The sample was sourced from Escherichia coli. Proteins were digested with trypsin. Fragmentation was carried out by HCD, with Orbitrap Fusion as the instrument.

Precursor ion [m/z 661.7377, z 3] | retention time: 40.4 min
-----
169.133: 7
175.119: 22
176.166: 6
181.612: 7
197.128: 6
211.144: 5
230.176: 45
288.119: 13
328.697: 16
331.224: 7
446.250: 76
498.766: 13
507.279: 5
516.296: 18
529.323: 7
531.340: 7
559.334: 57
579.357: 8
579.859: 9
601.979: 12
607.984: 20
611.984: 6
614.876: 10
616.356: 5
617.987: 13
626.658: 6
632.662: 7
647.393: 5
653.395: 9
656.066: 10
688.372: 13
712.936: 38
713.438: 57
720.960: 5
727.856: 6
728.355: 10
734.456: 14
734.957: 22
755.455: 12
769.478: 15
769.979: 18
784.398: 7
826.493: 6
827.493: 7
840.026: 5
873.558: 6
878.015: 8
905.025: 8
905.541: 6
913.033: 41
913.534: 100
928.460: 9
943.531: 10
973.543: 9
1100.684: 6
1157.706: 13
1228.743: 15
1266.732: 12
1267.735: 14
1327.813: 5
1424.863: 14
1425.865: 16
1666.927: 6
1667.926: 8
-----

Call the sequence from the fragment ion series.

A precursor at m/z 661.7377 with charge 3+ means a neutral mass of 1982.191 Da.

y ladder (C-terminus first), start = water + proton (19.018):
y1 175.119: +156.101 = R
y(n) 516.296: +341.177 = a gap that this step does not resolve
y(n) 873.558: +357.262 = K(+229.16)
y(n) 1100.684: +227.126 = possibly A + R, or L/I + N, or Q + V
y(n) 1157.706: +57.022 = G
y(n) 1228.743: +71.037 = A
y(n) 1327.813: +99.070 = V
y(n) 1424.863: +97.050 = P
Intact peptide (MH+) less the final y ion: 558.34 = a gap that this step does not resolve

The b ions, taken from the N-terminus, build up from a proton (1.007):
b1 331.224: +330.217 = T with the terminal +229.16
b2 446.250: +115.026 = D
b3 559.334: +113.084 = L/I
b5 755.455: +196.121 = possibly P + V
b6 826.493: +71.038 = A

Putting the steps together: (+229.16)-TDLPVAG[227.126 Da]K(+229.16)[341.177 Da]R. This is not a full sequence. L = Leu or Ile.

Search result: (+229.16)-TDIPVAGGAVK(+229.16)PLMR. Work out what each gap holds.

Gap 227.126 -> GAV (227.127)
Gap 341.177 -> PLM (341.177)
Whole peptide: calculated 1982.175 Da, measured 1982.191.

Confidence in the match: almost certain, 99%
Fragment matches:
mz,ion
175.119,y1
331.224,b1
446.250,b2
516.296,y4
531.340,a3
559.334,b3
579.357,y9 2+
579.859,y9 2+ isotope
614.876,y10 2+
656.066,parent-NH3 3+
712.936,y12 2+
713.438,y12 2+ isotope
734.456,b11 2+
734.957,b11 2+ isotope
755.455,b5
769.478,y13 2+
769.979,y13 2+ isotope
826.493,b6
873.558,y5
1100.684,y8
1157.706,y9
1228.743,y10
1327.813,y11
1424.863,y12
1425.865,y12 isotope